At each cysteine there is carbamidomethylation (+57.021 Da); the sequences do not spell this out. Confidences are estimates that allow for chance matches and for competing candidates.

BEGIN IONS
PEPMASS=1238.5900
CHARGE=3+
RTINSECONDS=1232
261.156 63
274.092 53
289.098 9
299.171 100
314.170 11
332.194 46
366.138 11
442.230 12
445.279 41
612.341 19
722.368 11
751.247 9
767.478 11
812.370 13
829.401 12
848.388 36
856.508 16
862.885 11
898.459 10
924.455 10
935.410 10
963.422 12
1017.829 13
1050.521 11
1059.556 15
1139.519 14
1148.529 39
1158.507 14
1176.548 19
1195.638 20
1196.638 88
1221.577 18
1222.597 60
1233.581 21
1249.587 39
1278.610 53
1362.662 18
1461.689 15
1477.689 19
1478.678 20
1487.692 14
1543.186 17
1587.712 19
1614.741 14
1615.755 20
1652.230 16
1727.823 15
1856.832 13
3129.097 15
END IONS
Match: VAQLEAQCQEPCKDTVQIHDITGKDCQDIANK picked at isotope +1 (confidence 60%); VAQLEAQCQ(deam)EPCKDTVQIHDITGKDCQDIANK (confidence 25%); VAQLEAQ(deam)CQEPCKDTVQIHDITGKDCQDIANK (confidence 5%)
From protein: Fibrinogen gamma chain (FGG, P02679)
Taxon: Homo sapiens
Observed mass: 3712.748 Da (M+1 peak)
Peak assignments for the leading candidate:
- 261.156: y2
- 332.194: y3
- 445.279: y4
- 848.388: y7
- 963.422: y8
- 1148.529: y10
- 1249.587: y11
- 1362.662: y12
- 1477.689: y13
- 1614.741: y14
- 1727.823: y15
- 1278.610: y22(2+)
- 299.171: b3
- 612.341: b6
- 1221.577: y21-NH3(2+)
- 1478.678: y25-NH3(2+)
- 1139.519: b10-H2O
- 289.098: int(QC)
- 314.170: int(LEA)
- 442.230: int(AQLE)
- 1615.755: y14 iso1

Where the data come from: Source organism: Homo sapiens. The sample: material: lung tissue; clinical group: adjacent non-tumor lung; method: label-free LC-MS/MS, Q Exactive, basic reversed-phase fractionation; fraction: bRPLC fraction 12. The peptides result from digestion with trypsin. Precursor fragmentation: HCD.